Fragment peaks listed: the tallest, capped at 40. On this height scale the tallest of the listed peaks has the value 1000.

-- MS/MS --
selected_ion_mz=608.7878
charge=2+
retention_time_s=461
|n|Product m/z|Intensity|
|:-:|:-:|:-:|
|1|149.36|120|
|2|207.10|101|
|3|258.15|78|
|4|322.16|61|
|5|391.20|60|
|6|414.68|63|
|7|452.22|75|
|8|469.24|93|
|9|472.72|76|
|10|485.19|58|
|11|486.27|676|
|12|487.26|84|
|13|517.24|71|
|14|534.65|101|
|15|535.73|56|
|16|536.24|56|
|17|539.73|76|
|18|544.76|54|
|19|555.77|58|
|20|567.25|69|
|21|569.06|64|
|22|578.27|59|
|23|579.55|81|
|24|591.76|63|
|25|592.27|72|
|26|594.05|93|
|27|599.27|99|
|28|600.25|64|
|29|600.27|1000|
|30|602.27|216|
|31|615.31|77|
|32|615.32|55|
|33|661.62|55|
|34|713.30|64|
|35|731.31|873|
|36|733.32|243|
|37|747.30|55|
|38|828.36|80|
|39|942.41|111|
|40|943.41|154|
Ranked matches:
#1 NRW(+15.99)EEPNQK - weak, 40%
Neutral mass: 1215.561 Da
Peaks accounted for:
ion	m/z
y4	486.27
y5	615.31
b4	602.27
b5	731.31
b6	828.36
b6^2+	414.68
b7	942.41
b8^2+	535.73
y4-17	469.24
b5-18	713.30
parent-17^2+	600.27

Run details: The biological source of the sample is Bos taurus. Sample details: material: feces; setting: rewilded free-ranging herd, forest and coastal foraging; extract: microbial cell protein, in-gel tryptic digest. Proteolytic enzyme: trypsin. Spectrometer: timsTOF Pro.